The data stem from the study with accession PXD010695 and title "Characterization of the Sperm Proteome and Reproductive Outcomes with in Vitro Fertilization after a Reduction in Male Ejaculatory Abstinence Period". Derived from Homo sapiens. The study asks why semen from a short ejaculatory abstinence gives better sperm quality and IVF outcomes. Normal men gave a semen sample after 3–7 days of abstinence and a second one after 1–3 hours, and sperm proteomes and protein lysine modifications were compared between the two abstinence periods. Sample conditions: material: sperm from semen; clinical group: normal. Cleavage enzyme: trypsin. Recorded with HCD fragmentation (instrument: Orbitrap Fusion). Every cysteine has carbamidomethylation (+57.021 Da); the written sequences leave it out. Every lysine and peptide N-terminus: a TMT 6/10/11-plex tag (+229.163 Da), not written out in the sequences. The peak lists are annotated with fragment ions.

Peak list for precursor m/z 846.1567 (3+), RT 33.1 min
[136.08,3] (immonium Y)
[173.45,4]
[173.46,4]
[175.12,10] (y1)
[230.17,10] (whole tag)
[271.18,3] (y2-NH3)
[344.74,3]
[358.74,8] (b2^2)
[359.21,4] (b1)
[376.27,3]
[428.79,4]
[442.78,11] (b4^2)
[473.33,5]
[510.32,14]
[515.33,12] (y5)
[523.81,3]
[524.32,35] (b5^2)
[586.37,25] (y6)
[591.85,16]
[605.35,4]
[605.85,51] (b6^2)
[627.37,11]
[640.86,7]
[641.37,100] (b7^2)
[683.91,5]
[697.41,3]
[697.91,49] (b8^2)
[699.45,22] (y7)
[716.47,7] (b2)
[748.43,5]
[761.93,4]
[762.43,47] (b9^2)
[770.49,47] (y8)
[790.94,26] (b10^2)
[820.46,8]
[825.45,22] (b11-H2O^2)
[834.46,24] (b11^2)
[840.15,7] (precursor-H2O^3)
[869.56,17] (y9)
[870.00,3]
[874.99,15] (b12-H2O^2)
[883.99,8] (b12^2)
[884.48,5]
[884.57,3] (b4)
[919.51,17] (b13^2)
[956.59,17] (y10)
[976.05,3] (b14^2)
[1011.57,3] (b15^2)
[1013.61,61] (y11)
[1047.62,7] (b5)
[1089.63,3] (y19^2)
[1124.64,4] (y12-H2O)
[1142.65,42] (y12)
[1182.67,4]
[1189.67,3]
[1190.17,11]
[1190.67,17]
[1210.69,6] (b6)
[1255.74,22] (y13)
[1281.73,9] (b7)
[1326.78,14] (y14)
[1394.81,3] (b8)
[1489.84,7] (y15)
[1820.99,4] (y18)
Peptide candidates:
1. EKPAYYALEGSVAIAGAVIR (confidence 99%)
PTMs: only the fixed ones
Formula: C111[13C]8H192N26[15N]2O32
Calculated monoisotopic mass: 2535.4467 Da
Precursor mass error: +0.6 ppm
Bond coverage: 15 of 19
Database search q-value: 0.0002
Protein match: Glycerol kinase 2 (GK2, Q14410)
Position in protein: 311-330
Taxon: Homo sapiens
Observed mass: 2535.448 Da